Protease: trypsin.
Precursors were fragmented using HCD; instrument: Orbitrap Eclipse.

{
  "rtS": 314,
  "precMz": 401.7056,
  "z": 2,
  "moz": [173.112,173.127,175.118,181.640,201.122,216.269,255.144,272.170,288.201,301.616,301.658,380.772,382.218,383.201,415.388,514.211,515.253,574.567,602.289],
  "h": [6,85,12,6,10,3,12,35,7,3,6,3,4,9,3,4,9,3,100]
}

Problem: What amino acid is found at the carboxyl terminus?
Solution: Arginine (R).

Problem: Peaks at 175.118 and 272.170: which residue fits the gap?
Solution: The residue mass of proline (P) is 97.053, which matches the gap of 97.052.

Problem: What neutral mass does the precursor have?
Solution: Taking the proton mass 1.00728 off the m/z and then multiplying by 2 gives 801.397 Da.

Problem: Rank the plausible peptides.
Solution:
  SLSDQPR - 0.98

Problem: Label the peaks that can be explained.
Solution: a2 173.127, y1 175.118, b2 201.122, y2-NH3 255.144, y2 272.170, y3-H2O 382.218, y3-NH3 383.201, b5-NH3 514.211, y4 515.253, y5 602.289

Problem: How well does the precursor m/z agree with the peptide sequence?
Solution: The deviation from the calculated m/z of 401.7063 is -1.8 ppm.

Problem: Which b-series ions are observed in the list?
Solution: b2.

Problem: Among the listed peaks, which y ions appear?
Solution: y1, y2, y4 and y5.

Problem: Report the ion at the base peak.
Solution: At m/z 602.289 the ion is y5, which denotes the last 5 residues (SDQPR), charge 1+.